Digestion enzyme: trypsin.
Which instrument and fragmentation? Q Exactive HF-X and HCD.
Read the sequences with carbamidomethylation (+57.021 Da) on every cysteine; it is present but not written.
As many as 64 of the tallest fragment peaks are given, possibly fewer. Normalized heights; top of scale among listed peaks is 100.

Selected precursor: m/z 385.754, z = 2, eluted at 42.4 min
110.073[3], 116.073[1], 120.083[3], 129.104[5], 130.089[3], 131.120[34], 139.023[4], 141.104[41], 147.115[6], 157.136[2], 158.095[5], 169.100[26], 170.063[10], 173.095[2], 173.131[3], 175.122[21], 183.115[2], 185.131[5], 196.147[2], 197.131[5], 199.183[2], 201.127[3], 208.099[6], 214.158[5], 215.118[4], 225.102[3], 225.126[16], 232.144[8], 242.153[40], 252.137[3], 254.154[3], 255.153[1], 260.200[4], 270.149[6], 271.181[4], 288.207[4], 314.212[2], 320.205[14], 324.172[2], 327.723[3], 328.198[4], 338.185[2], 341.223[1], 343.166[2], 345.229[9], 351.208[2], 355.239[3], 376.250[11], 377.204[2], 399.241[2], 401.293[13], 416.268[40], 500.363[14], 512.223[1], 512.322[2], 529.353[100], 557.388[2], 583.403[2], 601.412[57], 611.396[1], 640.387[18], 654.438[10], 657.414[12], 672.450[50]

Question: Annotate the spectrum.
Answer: y5 529.353 | b2 242.153 | y4 416.268 | y1 175.122 | y6-NH3 640.387 | b2-NH3 225.126 | y6 657.414 | y3 345.229 | y2 232.144 | a2 214.158 | y1-NH3 158.095 | int(IA) 185.131 | y2-NH3 215.118 | b3 355.239 | y4-NH3 399.241 | int(IA-CO) 157.136 | y5-NH3 512.322

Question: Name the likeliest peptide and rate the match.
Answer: LQIALGR
Conf.: 99%
Also possible: none found